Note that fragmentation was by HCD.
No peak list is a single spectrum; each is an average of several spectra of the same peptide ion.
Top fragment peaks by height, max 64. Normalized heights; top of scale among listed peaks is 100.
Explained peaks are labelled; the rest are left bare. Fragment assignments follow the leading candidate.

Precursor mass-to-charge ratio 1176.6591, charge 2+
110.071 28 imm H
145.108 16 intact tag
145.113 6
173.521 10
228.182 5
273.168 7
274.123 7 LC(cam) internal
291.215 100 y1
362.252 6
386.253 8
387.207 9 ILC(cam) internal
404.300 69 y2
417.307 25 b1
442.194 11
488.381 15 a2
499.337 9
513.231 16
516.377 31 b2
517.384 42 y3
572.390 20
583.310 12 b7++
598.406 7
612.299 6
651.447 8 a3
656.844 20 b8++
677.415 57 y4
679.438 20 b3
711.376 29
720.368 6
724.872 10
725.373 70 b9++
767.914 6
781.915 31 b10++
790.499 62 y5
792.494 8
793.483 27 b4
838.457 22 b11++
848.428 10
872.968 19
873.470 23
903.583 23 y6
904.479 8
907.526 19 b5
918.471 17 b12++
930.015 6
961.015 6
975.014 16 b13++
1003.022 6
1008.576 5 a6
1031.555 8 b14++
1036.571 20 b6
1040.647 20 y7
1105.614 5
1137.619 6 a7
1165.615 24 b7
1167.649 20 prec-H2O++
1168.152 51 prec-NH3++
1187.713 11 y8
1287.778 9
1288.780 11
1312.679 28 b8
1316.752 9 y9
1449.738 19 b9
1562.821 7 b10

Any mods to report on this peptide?
Yes. On the peptide: an iTRAQ 4-plex tag on the N-terminus, an iTRAQ 4-plex tag on K1, carbamidomethylation on C12 and an iTRAQ 4-plex tag on K15.

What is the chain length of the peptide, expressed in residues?
Peptide length = 15 residues.

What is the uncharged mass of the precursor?
2351.304 Da [(m/z − 1.00728) × 2].

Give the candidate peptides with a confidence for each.
(itraq4)-K(itraq4)VYNNEEFHILC(cam)LLK(itraq4), probability 99%

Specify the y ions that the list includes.
y1, y2, y3, y4, y5, y6, y7, y8 and y9.